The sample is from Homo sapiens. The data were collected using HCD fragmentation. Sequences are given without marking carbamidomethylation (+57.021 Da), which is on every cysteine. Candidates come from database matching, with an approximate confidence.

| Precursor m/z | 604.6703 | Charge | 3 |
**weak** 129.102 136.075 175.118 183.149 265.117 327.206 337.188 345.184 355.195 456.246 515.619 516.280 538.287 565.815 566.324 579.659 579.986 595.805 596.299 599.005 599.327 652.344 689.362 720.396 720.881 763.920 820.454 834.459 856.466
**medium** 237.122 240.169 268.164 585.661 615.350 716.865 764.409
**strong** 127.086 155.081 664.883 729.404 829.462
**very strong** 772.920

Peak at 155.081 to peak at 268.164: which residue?
Subtraction gives 113.083, which matches the residue mass of leucine or isoleucine (L/I) (113.084).

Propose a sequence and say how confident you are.
GPISEVVVVKDRETQR - 0.99

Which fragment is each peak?
y13++ (772.920), y14++ (829.462), b2+ (155.081), y12++ (729.404), y11++ (664.883), a2+ (127.086), y10++ (615.350), y15+++ (585.661), y13-NH3++ (764.409), a3+ (240.169), b3+ (268.164), y9++ (565.815), b4+ (355.195), y13-H2O++ (763.920), y5+ (689.362), y12-H2O++ (720.396), y1+ (175.118), y14-H2O++ (820.454), y8++ (516.280), y13+++ (515.619), b4-H2O+ (337.188), y5++ (345.184)